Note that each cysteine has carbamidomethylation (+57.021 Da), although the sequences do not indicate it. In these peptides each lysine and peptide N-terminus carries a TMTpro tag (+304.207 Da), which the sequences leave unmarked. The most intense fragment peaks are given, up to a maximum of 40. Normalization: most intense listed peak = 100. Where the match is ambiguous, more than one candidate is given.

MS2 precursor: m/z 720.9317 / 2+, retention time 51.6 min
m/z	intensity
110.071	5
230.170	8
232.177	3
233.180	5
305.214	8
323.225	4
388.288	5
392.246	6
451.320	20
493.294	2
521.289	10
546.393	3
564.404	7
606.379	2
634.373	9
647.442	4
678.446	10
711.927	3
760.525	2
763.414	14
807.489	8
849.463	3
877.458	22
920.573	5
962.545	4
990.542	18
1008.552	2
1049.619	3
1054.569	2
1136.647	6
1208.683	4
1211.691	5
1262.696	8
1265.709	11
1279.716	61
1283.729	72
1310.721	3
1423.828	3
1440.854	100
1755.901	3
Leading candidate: SEIENIK
Match probability: 0.50
Also possible: SELENIK, probability 0.50
These differ only by I and L, which have the same mass.
Neutral mass: 1439.849 Da
Fragment ions for the leading candidate: 451.320 -> y1, 564.404 -> y2, 678.446 -> y3, 807.489 -> y4, 920.573 -> y5, 1049.619 -> y6, 392.246 -> b1, 521.289 -> b2, 634.373 -> b3, 763.414 -> b4, 877.458 -> b5, 990.542 -> b6, 546.393 -> y2-H2O, 493.294 -> a2, 606.379 -> a3, 849.463 -> a5, 962.545 -> a6, 711.927 -> parent-H2O^2, 1440.854 -> parent, 305.214 -> tag ion

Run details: The sample was taken from Rattus norvegicus. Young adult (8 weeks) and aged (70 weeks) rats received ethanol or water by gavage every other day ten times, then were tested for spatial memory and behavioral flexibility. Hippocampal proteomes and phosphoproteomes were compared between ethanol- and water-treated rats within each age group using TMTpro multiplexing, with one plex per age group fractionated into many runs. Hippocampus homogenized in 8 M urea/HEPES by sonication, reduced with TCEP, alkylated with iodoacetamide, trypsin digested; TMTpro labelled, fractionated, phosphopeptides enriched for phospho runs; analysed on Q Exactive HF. Experimental condition: material: hippocampus; time: aged (70 weeks old at start); tmt mix: ethanol gavage and water gavage rats; fraction: 21. Protease: trypsin. Instrument of acquisition: Q Exactive HF.